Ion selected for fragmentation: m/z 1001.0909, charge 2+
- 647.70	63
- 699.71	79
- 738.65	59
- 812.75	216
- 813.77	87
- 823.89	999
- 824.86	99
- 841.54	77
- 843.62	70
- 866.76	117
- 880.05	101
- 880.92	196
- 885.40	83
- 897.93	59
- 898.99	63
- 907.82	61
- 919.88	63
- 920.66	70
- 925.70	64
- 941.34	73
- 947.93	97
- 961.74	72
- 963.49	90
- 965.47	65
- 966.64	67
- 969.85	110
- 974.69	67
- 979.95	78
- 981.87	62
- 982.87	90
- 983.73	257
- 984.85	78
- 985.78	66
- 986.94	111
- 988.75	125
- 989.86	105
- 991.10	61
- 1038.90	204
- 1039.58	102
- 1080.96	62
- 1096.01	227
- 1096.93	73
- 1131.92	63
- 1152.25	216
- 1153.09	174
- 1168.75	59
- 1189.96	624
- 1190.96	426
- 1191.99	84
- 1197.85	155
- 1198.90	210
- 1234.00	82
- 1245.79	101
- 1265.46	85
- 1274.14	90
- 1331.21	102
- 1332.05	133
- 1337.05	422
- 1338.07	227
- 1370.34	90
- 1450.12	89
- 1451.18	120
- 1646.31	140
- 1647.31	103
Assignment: ELLPVLFPLLYEQTVVK
ID confidence: 0.90
PTMs: none | Formula: C98H157N19O25 | Calculated monoisotopic mass: 2000.1598 Da | Bonds covered: 5 of 16 | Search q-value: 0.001 | From protein: Cullin-associated NEDD8-dissociated protein 1 (SELMODRAFT_142797, D8QSE9) | Location: 1043-1059 | Organism: Selaginella moellendorffii | Neutral mass: 2000.167 Da | Residues the ladder does not order: E1-L3, P4-V5, P8-L10, Y11-K17
Ions assigned: b6-H2O = 647.70, b7 = 812.75, b7 M+1 = 813.77, y14(2+) = 823.89, y7 = 866.76, y8-H2O = 961.74, y10 = 1189.96, y10 M+1 = 1190.96, y11 = 1337.05, y11 M+1 = 1338.07, y12 = 1450.12, y14 = 1646.31, y14 M+1 = 1647.31

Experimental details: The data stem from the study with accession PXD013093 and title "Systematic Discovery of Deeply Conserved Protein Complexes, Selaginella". Sample origin: Selaginella moellendorffii. Experimental condition: run type: fraction series; material: green tissue; extract: native protein extract, size exclusion chromatography; fraction: SEC fraction 20. Digestion was done with trypsin. Source instrument: Orbitrap Fusion Lumos. Fragment tolerance: 0.5 m/z.